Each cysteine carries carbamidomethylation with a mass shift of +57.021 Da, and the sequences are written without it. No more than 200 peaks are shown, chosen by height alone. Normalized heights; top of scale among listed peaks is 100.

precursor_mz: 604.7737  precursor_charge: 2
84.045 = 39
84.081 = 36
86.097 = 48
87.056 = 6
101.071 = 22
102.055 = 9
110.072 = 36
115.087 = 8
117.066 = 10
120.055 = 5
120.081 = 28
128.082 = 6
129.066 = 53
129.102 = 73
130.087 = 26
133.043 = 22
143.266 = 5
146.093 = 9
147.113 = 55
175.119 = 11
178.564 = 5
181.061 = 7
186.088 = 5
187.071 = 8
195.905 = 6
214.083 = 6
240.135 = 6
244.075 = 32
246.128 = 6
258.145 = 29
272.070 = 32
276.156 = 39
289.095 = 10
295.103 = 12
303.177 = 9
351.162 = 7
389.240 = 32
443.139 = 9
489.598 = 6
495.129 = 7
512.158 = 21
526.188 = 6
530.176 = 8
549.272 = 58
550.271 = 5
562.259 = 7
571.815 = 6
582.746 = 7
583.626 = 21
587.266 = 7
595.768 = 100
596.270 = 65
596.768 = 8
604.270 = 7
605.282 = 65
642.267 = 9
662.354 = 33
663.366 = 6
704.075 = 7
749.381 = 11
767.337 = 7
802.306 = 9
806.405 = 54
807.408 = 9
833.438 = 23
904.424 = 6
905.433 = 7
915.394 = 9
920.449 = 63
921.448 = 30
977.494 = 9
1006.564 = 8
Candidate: QCNGSLCLEK
Match confidence: 0.99
Formula: C47H81N15O18S2; Precursor error: +0.3 ppm; Bonds covered: 8 of 9; From protein: BCL11 transcription factor A (BCL11A, Q9H165); Position in protein: 70-79; Taxon: Homo sapiens
Annotation: 84.05: imm. E-18 | 84.08: imm. K-17 | 86.10: imm. L/I | 87.06: imm. N | 101.07: a1 | 102.06: imm. E | 129.10: y1-18 | 130.09: y1-17 | 133.04: imm. C(cam) | 147.11: y1 | 258.15: y2-18 | 272.07: b2-17 | 276.16: y2 | 289.10: b2 | 389.24: y3 | 443.14: b4-17 | 549.27: y4 | 550.27: y4 iso1 | 595.77: precursor-18^2 | 596.27: precursor-18^2 iso1 | 596.77: precursor-18^2 iso2 | 642.27: b6-18 | 662.35: y5 | 749.38: y6 | 802.31: b7-18 | 806.41: y7 | 807.41: y7 iso1 | 920.45: y8 | 921.45: y8 iso1

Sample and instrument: Origin (species): Homo sapiens. Sample conditions: strain: U2OS; treatment: untreated; time: 0 h; extract: His10-SUMO-2 conjugate purification (denaturing). Peptides were generated by digestion with trypsin. MS2 fragmentation method: HCD.